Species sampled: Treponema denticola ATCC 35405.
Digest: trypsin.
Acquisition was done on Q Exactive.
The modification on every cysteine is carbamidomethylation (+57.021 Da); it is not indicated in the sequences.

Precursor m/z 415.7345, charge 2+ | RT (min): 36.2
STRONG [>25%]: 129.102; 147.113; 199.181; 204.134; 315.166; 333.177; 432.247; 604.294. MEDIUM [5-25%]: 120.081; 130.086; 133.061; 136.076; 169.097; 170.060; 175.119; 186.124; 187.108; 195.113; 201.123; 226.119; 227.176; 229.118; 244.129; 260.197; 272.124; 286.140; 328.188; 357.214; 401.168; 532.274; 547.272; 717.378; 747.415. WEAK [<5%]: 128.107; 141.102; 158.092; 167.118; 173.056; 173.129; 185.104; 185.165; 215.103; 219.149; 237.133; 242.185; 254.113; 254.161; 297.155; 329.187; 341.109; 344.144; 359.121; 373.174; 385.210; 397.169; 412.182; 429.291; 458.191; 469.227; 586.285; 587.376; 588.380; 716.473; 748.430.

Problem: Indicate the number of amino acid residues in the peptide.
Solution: A total of 8 residues.

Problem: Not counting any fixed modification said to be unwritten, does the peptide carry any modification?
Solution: None.

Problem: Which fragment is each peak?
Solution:
y(1) +K: 147.11
y(2) +G: 204.13
y(3) +E: 333.18
y(4) +V: 432.25
y(5) +D: 547.27
y(6) +G: 604.29
y(7) +L: 717.38
b(2) +LL: 227.18
y(1)-H2O: 129.10
y(1)-NH3: 130.09
y(2)-H2O: 186.12
y(2)-NH3: 187.11
y(3)-H2O: 315.17
y(6)-H2O: 586.29
a(2): 199.18
int. GD: 173.06
int. VE-CO: 201.12
int. DV: 215.10
int. VE: 229.12
int. GDV: 272.12
int. LGD: 286.14
int. DVE: 344.14
int. LGDV: 385.21
int. GDVE: 401.17

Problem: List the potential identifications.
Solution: {"LLGDVEGK": 0.99}

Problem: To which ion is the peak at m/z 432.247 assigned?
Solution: mz=432.247; ion=y(4); description=the last 4 residues (VEGK), charge 1+

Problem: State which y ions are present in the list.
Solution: y1, y2, y3, y4, y5, y6 and y7.